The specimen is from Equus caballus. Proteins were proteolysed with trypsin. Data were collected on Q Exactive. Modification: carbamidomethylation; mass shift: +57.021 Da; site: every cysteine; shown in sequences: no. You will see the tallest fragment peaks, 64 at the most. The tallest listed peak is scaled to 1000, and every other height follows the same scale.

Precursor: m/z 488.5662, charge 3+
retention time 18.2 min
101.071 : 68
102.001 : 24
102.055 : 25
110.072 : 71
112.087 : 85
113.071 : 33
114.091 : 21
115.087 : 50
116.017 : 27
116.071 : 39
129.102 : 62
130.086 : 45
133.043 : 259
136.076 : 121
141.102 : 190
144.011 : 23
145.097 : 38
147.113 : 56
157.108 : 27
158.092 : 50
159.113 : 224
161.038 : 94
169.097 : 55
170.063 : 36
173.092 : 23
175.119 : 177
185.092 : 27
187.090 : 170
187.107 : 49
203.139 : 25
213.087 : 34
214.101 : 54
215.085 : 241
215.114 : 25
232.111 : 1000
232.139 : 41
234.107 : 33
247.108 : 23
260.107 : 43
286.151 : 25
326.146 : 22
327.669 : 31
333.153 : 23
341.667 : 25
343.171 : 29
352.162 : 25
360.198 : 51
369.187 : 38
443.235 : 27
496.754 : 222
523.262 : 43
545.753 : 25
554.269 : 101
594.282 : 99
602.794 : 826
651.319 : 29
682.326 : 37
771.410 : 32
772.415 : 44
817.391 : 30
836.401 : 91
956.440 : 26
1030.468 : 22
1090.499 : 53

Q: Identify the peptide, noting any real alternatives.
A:
* CVPDRGQQYQGR [firm]

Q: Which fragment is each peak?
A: 232.111 = a2, 602.794 = y10++, 133.043 = a1, 496.754 = y8++, 175.119 = y1, 136.076 = imm(Y), 554.269 = y9++, 594.282 = y10-NH3++, 836.401 = y7, 112.087 = imm(R-NH3), 101.071 = imm(Q), 1090.499 = y9-NH3, 360.198 = y3, 158.092 = y1-NH3, 260.107 = b2, 523.262 = y4, 232.139 = y2, 369.187 = internal-PDR, 682.326 = internal-PDRGQQ, 213.087 = internal-PD, 651.319 = y5, 343.171 = y3-NH3, 185.092 = internal-PD-CO, 157.108 = y1-H2O, 215.114 = y2-NH3, 545.753 = y9-NH3++

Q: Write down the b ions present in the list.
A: b2.

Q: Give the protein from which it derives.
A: Prothrombin (F2, F7BFJ1), residues 213 to 224.